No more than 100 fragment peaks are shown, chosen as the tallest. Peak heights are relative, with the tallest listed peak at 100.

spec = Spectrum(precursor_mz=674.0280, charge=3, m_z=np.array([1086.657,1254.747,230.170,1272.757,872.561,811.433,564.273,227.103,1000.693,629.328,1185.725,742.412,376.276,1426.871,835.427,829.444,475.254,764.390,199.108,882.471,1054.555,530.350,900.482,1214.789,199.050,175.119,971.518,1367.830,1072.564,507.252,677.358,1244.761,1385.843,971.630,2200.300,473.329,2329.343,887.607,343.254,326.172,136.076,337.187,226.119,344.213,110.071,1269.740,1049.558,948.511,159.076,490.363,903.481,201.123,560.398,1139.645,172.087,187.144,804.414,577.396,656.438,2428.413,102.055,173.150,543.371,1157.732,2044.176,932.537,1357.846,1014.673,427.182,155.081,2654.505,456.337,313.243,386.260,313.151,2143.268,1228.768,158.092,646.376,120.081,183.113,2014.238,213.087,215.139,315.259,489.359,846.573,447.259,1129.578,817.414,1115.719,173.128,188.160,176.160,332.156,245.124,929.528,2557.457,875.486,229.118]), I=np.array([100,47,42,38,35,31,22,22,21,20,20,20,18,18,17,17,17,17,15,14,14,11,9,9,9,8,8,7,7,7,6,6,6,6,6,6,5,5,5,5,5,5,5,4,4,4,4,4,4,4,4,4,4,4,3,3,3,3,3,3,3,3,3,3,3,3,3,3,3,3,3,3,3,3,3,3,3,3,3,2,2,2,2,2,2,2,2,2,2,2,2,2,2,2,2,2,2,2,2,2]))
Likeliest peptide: (+229.16)-NMPGLSAATLASLGGTSSR
P(correct): 99%
Modifications: a TMT 6/10/11-plex tag on the N-terminus | Theoretical neutral mass: 2019.0622 Da | Cleavages seen: 14 of 18 | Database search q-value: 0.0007 | From protein: Leucine-rich repeat flightless-interacting protein 1 (LRRFIP1, Q32MZ4) | Taxon: Homo sapiens | Precursor neutral mass: 2019.062 Da | Order not shown by the fragments: P3-G4, G15-S18
Fragment matches: y1+ at 175.12, y5+ at 507.25, y6+ at 564.27, y7+ at 677.36, y8+ at 764.39, y9+ at 835.43, y10+ at 948.51, y11+ at 1049.56, b1+ at 344.21, b2+ at 475.25, b4+ at 629.33, b5+ at 742.41, b6+ at 829.44, b7+ at 900.48, b8+ at 971.52, b9+ at 1072.56, y1-NH3+ at 158.09, y2-NH3+ at 245.12, y3-NH3+ at 332.16, y9-H2O+ at 817.41, b6-H2O+ at 811.43, b7-H2O+ at 882.47, b9-H2O+ at 1054.56, a2+ at 447.26, cleaved tag at 230.17

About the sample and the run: The sample analysed here came from Homo sapiens. The sample: material: esophageal biopsy; multiplexed: Barrett's esophagus, paired adjacent normal and non-Barrett's control biopsies. Protein digestion was performed with trypsin. Measured on Q Exactive HF-X. Fragment m/z values are singly charged equivalents where a charge could be assigned, and as recorded otherwise.